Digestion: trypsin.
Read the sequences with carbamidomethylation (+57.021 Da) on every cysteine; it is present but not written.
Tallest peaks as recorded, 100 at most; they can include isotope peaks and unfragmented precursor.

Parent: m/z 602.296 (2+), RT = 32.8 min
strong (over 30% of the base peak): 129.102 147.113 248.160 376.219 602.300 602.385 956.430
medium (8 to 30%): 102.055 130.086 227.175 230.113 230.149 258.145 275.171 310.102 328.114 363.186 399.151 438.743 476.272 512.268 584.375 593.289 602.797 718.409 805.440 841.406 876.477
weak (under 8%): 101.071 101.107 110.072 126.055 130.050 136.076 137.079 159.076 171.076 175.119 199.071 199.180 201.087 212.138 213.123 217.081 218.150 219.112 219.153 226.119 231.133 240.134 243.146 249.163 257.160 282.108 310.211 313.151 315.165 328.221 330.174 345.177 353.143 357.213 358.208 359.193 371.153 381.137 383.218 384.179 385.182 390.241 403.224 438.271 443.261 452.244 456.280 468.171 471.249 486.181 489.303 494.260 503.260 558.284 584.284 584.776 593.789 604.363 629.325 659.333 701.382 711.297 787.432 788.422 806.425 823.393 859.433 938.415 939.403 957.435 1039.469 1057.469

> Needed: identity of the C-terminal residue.
K, that is, lysine.

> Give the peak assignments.
147.113 (y1 +K), 248.160 (y2 +T), 363.186 (y3 +D), 476.272 (y4 +L), 604.363 (y5 +K), 718.409 (y6 +N), 805.440 (y7 +S), 403.224 (y7++), 876.477 (y8 +A), 438.743 (y8++), 503.260 (y9++ +E), 199.071 (b2 +(pyro)-QS), 328.114 (b3 +E), 399.151 (b4 +A), 486.181 (b5 +S), 841.406 (b8 +NKL), 956.430 (b9 +D), 1057.469 (b10 +T), 129.102 (y1-H2O), 130.086 (y1-NH3), 230.149 (y2-H2O), 231.133 (y2-NH3), 345.177 (y3-H2O), 701.382 (y6-NH3), 787.432 (y7-H2O), 494.260 (y9-H2O++), 310.102 (b3-H2O), 381.137 (b4-H2O), 468.171 (b5-H2O), 711.297 (b7-NH3), 823.393 (b8-H2O), 938.415 (b9-H2O), 939.403 (b9-NH3), 1039.469 (b10-H2O), 171.076 (a2), 371.153 (a4), 593.289 (precursor-H2O++), 602.300 (precursor++), 159.076 (internal AS), 201.087 (internal EA), 217.081 (internal SE), 243.146 (internal NK), 330.174 (internal SNK), 357.213 (internal KLD), 443.261 (internal SNKL), 101.071 (Q immonium), 101.107 (K immonium), 102.055 (E immonium), 249.163 (y2 isotope), 593.789 (precursor-H2O++ isotope), 602.797 (precursor++ isotope), 957.435 (b9 isotope)

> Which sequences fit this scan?
(pyro)-QSEASNKLDTK
Estimated confidence: confident

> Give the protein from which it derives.
Nucleotide sugar transporter SLC35D1 (Slc35d1, A2AKQ0), residues 340 to 350.

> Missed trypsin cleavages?
Total missed: 1 (after K7).